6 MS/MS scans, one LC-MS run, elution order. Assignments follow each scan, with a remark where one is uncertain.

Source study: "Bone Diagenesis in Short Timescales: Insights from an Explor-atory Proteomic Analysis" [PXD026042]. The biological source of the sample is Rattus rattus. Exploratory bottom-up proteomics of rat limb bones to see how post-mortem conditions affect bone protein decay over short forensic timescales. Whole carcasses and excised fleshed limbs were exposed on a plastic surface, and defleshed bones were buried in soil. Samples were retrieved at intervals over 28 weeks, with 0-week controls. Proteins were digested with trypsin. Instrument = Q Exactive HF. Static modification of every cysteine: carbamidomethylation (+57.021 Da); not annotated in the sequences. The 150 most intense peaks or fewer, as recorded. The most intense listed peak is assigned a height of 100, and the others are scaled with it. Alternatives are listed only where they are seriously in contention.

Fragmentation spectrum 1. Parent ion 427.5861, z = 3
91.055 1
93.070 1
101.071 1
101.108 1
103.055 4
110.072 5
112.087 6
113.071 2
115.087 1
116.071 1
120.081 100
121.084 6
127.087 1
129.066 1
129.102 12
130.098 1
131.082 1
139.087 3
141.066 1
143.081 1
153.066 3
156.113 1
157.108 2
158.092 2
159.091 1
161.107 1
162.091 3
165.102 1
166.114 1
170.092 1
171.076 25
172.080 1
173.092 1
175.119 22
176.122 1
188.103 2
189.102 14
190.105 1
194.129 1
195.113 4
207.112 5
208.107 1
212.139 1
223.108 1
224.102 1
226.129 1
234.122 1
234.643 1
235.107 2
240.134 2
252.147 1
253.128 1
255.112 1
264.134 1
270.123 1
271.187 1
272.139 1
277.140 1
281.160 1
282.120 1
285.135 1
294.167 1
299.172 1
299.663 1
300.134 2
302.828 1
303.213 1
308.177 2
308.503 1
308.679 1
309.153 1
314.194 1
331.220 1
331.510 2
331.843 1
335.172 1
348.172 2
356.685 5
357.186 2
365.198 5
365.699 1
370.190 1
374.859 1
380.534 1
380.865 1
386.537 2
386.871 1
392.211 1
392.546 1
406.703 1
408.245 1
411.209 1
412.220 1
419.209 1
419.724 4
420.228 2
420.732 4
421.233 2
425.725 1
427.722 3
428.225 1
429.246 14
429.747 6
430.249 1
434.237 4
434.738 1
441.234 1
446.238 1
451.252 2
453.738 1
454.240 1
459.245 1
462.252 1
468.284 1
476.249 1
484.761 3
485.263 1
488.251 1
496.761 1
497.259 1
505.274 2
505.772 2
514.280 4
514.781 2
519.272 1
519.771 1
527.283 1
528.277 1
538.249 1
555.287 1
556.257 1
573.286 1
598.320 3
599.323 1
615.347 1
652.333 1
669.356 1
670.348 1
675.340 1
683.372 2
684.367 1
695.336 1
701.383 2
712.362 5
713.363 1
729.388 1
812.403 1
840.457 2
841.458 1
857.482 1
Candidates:
1. KEIPSQAVPRR (very low)
Ion assignments: 175.119 y1, 112.087 imm(R-NH3), 451.252 b4-NH3, 157.108 y1-H2O, 240.134 b2-H2O, 683.372 b6, 158.092 y1-NH3, 314.194 y2-NH3, 234.643 b4²⁺, 176.122 y1 isotope, 331.220 y2, 468.284 b4, 226.129 b4-NH3²⁺, 101.108 a1, 101.071 imm(Q), 166.114 y2²⁺

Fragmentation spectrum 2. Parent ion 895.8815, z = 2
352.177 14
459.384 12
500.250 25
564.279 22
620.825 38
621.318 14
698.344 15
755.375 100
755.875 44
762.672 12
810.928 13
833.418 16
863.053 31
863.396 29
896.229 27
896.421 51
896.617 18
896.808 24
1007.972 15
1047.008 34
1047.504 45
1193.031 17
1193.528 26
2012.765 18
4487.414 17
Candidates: unassigned

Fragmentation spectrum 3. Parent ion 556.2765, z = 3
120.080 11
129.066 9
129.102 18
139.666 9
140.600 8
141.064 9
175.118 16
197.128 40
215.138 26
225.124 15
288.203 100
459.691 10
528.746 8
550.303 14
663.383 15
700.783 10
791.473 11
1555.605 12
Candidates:
1. ELEDM[Oxidation]NQKLFDLR (fairly high)
Calculated monoisotopic mass: 1665.8032 Da
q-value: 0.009
Ion assignments: 288.203 y2, 215.138 a2, 175.118 y1, 663.383 y5, 225.124 b2-H2O, 550.303 y4, 120.080 imm(F), 791.473 y6

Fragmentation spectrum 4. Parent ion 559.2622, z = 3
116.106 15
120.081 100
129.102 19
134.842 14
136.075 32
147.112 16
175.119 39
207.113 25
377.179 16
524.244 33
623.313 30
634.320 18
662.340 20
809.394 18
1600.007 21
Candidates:
1. RFQETFEDVFSDR (fairly high)
Calculated monoisotopic mass: 1674.7638 Da
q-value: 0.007
Ion assignments: 120.081 imm(F), 175.119 y1, 524.244 y4, 623.313 y5, 809.394 b6, 377.179 y3

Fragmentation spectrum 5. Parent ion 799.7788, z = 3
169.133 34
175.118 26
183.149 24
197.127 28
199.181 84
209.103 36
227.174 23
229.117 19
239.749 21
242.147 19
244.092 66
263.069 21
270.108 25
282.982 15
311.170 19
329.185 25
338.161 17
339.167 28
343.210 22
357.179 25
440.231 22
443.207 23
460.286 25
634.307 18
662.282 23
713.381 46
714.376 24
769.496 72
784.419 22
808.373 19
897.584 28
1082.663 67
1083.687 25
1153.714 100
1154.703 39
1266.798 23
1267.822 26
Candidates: not identified

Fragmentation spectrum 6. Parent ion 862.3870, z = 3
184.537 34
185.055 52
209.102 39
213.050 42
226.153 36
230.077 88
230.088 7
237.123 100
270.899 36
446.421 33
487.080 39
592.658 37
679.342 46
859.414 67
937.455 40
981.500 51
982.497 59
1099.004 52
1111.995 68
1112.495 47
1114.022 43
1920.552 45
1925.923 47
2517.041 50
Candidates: unknown